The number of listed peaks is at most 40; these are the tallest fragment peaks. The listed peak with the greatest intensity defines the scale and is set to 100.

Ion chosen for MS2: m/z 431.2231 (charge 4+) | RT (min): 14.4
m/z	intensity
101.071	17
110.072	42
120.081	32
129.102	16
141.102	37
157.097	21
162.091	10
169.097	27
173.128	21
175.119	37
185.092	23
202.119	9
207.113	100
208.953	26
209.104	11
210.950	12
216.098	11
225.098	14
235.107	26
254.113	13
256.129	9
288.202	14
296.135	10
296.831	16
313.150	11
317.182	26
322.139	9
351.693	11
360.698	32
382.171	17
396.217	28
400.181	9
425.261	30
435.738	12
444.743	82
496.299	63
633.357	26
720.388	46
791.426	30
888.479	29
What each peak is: y1 +R 175.119, y2 +L 288.202, y3 +H 425.261, y4 +A 496.299, y5 +H 633.357, y5(2+) 317.182, y6 +S 720.388, y6(2+) 360.698, y7 +A 791.426, y7(2+) 396.217, y8 +P 888.479, y8(2+) 444.743, y8(3+) 296.831, b2 +SF 235.107, b3 +S 322.139, y6-18(2+) 351.693, y8-18(2+) 435.738, a2 207.113, int. PA-28 141.102, int. SP-28 157.097, int. PA 169.097, int. SP 185.092, int. HA 209.104, int. SQ 216.098, int. SH 225.098, int. PAS 256.129, int. ASH 296.135, int. PSQ 313.150, int. SPSQ 400.181, Q immonium 101.071, H immonium 110.072, F immonium 120.081
Proposed sequence: SFSPSQSLPASHAHLR
Conf.: 99%
PTMs: none | Error: -0.7 ppm | Source protein: Alpha-2-macroglobulin (A2M, P01023) | Location: 571-586 | Protein's organism: Homo sapiens | Measured neutral mass: 1720.863 Da

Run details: The sample originates from Homo sapiens. Conditions of this sample: material: peripheral blood mononuclear cell culture supernatant; treatment: untreated control; extract: secreted proteins; method: Q Exactive shotgun proteomics. Precursors were fragmented using HCD.